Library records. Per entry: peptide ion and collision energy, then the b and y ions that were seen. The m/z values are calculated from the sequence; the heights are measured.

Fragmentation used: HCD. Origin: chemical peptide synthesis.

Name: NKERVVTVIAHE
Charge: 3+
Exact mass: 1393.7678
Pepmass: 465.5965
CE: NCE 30
M/Z;Relative intensity;Ion
148.060;999;y1
243.145;70;b2
264.648;80;b4^2
285.119;669;y2
314.182;110;b5^2
356.156;370;y3
363.716;160;b6^2
414.240;180;b7^2
463.775;290;b8^2
469.241;390;y4
512.301;180;y9^2
520.317;180;b9^2
528.289;60;b4
555.835;90;b10^2
568.309;270;y5
576.822;759;y10^2
627.357;120;b5
640.870;310;y11^2
669.357;400;y6
726.426;130;b6
827.473;70;b7
926.542;90;b8
1110.663;60;b10

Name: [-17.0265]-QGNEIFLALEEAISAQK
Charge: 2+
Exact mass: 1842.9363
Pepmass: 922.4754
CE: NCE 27
M/Z;Relative intensity;Ion
147.113;130;y1
275.171;80;y2
283.104;180;b3
346.208;170;y3
412.146;999;b4
433.241;619;y4
525.230;969;b5
546.325;170;y5
617.362;160;y6
660.364;70;y12^2
672.299;779;b6
746.404;240;y7
785.383;410;b7
838.449;120;y15^2
856.420;410;b8
875.447;460;y8
969.504;160;b9
988.531;609;y9
1059.568;859;y10
1098.547;70;b10
1172.652;519;y11
1227.589;50;b11
1298.626;40;b12
1319.721;629;y12
1432.805;50;y13

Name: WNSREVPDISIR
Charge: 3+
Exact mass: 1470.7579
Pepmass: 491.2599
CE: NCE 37
M/Z;Relative intensity;Ion
175.119;330;y1
288.203;60;y2
301.130;20;b2
337.156;30;b5^2
350.703;190;y6^2
375.235;370;y3
488.319;999;y4
542.809;20;y9^2
544.263;70;b4
586.325;300;y10^2
603.346;529;y5
643.347;659;y11^2
649.330;20;b11^2
673.305;280;b5
700.399;749;y6
772.374;120;b6
928.510;60;y8
984.453;80;b8

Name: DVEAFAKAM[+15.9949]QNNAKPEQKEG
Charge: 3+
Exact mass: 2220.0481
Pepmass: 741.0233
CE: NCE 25
M/Z;Relative intensity;Ion
215.103;999;b2
344.145;666;b3
415.182;666;b4
687.331;999;y6
730.844;333;y13^2
794.891;333;y14^2
830.410;999;y15^2
903.944;999;y16^2
939.462;999;y17^2
1003.984;999;y18^2
1008.994;333;b18^2

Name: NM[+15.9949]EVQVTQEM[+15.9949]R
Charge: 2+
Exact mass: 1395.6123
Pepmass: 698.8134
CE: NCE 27
M/Z;Relative intensity;Ion
175.119;60;y1
262.086;709;b2
322.154;110;y2
391.128;669;b3
451.197;160;y3
490.197;500;b4
579.255;230;y4
618.255;170;b5
641.792;60;y10^2
680.303;839;y5
717.324;170;b6
779.372;509;y6
818.371;30;b7
907.430;999;y7
1006.499;400;y8
1075.472;20;b9
1135.541;440;y9

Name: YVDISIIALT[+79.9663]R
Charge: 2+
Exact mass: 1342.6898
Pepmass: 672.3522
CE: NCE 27
M/Z;Relative intensity;Ion
175.119;120;y1
263.139;480;b2
378.166;949;b3
491.250;140;b4
540.254;250;y4
653.338;519;y5
691.366;100;b6
766.422;260;y6
853.454;979;y7
875.487;90;b8
966.538;250;y8
1081.565;999;y9

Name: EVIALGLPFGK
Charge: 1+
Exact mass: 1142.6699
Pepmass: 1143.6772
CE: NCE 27
M/Z;Relative intensity;Ion
204.134;20;y2
342.202;20;b3
413.239;90;b4
448.255;999;y4
526.324;40;b5
561.340;80;y5
583.345;370;b6
618.361;240;y6
696.429;180;b7
731.445;120;y7
793.482;10;b8
802.482;100;y8
915.566;40;y9
940.550;20;b9
997.572;20;b10
1014.635;10;y10

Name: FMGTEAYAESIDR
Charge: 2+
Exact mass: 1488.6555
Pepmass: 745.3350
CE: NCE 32
M/Z;Relative intensity;Ion
175.119;330;y1
279.116;230;b2
290.146;90;y2
336.138;110;b3
403.230;40;y3
437.185;30;b4
490.262;270;y4
619.305;160;y5
637.265;20;b6
690.342;460;y6
853.405;619;y7
924.442;659;y8
1053.485;370;y9
1154.532;180;y10
1211.554;999;y11
1342.594;70;y12

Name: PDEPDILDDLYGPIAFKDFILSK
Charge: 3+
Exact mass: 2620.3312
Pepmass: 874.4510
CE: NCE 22
M/Z;Relative intensity;Ion
147.113;40;y1
213.087;260;b2
234.145;60;y2
342.130;719;b3
347.229;40;y3
439.182;30;b4
534.808;30;y9^2
554.209;60;b5
607.381;40;y5
639.876;100;y11^2
667.293;140;b6
668.387;150;y12^2
722.408;30;y6
749.919;70;y13^2
780.377;90;b7
863.974;100;y15^2
895.404;40;b8
921.488;180;y16^2
978.030;330;y17^2
997.572;60;y8
1007.986;30;b18^2
1010.431;80;b9
1034.572;110;y18^2
1068.609;60;y9
1092.085;50;y19^2
1123.515;50;b10
1140.612;999;y20^2
1205.133;180;y21^2
1262.646;140;y22^2
1278.746;40;y11
1286.579;40;b11
1335.767;60;y12
1343.600;30;b12
1498.830;10;y13

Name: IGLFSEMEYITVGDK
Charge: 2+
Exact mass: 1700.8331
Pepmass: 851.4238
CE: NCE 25
M/Z;Relative intensity;Ion
147.113;40;y1
171.113;110;b2
262.140;30;y2
284.197;430;b3
319.161;320;y3
418.230;120;y4
431.265;120;b4
518.297;40;b5
519.277;350;y5
632.361;150;y6
647.340;70;b6
709.829;140;y12^2
766.371;130;y13^2
778.380;60;b7
794.882;70;y14^2
795.425;290;y7
907.423;60;b8
924.467;320;y8
1055.508;509;y9
1070.486;100;b9
1183.570;80;b10
1184.550;390;y10
1271.582;999;y11
1284.618;20;b11
1383.687;20;b12
1418.651;500;y12
1531.735;30;y13
1588.756;110;y14

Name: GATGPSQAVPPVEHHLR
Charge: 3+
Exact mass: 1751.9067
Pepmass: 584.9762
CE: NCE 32
M/Z;Relative intensity;Ion
129.066;10;b2
175.119;40;y1
230.114;30;b3
281.664;30;y4^2
287.135;50;b4
384.188;80;b5
425.262;40;y3
444.246;140;y7^2
471.220;20;b6
492.772;999;y8^2
542.307;70;y9^2
562.321;70;y4
577.825;20;y10^2
641.854;30;y11^2
685.370;40;y12^2
691.363;60;y5
733.897;20;y13^2
762.408;30;y14^2
790.432;30;y6
887.485;180;y7
984.537;599;y8
1083.606;40;y9
1154.643;20;y10